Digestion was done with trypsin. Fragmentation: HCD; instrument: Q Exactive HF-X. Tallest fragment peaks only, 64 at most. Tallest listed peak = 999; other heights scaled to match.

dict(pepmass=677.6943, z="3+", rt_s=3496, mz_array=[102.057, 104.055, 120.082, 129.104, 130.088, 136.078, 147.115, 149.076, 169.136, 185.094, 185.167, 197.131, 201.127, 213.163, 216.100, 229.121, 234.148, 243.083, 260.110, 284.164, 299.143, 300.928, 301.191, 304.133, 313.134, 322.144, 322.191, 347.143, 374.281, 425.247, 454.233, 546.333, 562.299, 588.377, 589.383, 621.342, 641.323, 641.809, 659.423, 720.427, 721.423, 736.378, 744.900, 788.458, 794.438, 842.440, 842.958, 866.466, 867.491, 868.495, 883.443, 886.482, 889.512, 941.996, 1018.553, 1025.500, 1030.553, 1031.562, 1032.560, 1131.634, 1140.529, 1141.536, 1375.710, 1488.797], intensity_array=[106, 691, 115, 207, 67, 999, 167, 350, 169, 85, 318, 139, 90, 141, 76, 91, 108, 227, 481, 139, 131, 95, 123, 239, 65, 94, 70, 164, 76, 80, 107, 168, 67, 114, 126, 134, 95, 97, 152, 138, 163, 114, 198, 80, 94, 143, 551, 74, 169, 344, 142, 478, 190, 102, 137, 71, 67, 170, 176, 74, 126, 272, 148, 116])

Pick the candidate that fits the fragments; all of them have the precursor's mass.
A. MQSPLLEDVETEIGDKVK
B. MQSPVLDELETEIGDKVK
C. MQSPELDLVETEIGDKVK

B = MQSPVLDELETEIGDKVK. Matches among the b and y ions: 11 for A, 15 for B and 11 for C.

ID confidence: firm
Matched peaks: 102.06 [imm(E)], 104.06 [imm(M)], 129.10 [y(1)-H2O], 130.09 [y(1)-NH3], 147.12 [y(1)], 243.08 [b(2)-NH3], 260.11 [b(2)], 284.16 [int. SPV], 347.14 [b(3)], 374.28 [y(3)], 425.25 [int. PVLD], 546.33 [y(5)], 659.42 [y(6)], 744.90 [y(13)(2+)], 788.46 [y(7)], 794.44 [y(14)(2+)], 842.96 [y(15)(2+)], 886.48 [y(16)(2+)], 889.51 [y(8)], 942.00 [y(17)-NH3(2+)], 1018.55 [y(9)], 1131.63 [y(10)], 1375.71 [y(12)], 1488.80 [y(13)]